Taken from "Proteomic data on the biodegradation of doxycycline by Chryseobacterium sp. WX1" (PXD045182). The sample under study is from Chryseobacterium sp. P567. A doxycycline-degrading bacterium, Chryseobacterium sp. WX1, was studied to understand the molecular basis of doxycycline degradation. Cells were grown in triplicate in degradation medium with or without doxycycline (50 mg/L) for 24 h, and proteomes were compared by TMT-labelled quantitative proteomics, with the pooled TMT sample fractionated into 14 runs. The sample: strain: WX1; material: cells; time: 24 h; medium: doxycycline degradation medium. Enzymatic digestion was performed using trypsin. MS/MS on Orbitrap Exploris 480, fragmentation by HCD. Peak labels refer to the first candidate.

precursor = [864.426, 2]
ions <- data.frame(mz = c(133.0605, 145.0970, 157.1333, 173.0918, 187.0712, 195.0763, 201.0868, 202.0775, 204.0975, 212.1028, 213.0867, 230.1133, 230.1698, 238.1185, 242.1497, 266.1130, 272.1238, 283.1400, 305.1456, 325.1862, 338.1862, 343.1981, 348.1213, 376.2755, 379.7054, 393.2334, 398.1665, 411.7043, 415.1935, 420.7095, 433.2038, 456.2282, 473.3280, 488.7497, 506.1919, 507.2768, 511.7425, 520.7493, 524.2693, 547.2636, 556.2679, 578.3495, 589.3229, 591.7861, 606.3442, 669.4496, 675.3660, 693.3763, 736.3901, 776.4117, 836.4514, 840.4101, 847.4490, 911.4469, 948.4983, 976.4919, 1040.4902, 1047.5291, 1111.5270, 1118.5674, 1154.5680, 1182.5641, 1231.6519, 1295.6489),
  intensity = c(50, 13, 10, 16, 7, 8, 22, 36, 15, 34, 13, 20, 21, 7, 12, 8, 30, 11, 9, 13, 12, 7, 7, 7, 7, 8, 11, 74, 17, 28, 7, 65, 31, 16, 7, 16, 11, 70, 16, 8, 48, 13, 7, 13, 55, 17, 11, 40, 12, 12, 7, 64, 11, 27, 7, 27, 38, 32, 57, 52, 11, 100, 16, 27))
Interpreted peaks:
133.06: y1 +N
204.10: y2 +A
305.15: y3 +T
433.20: y4 +Q
393.23: b1 +[+229.1629]-Y
507.28: b2 +N
606.34: b3 +V
693.38: b4 +S
911.45: b6 +MS
1040.49: b7 +E
1111.53: b8 +A
1182.56: b9 +A
1295.65: b10 +I
187.07: y2-NH3
415.19: y4-H2O
589.32: b3-NH3
675.37: b4-H2O
578.35: a3
1154.57: a9
272.12: internal-EAA
325.19: internal-IQT-H2O
343.20: internal-IQT
348.12: internal-MSE
230.17: whole tag
Peptide matches:
1. [+229.1629]-YNVSMSEAAIQTAN [confident, 99%]
Mods: a TMT 6/10/11-plex tag on the N-terminus | Monoisotopic mass: 1726.8399 Da | Explained intensity: 40% | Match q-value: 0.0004 | Precursor neutral mass: 1726.837 Da | Order not fixed by the main ion series: M5-S6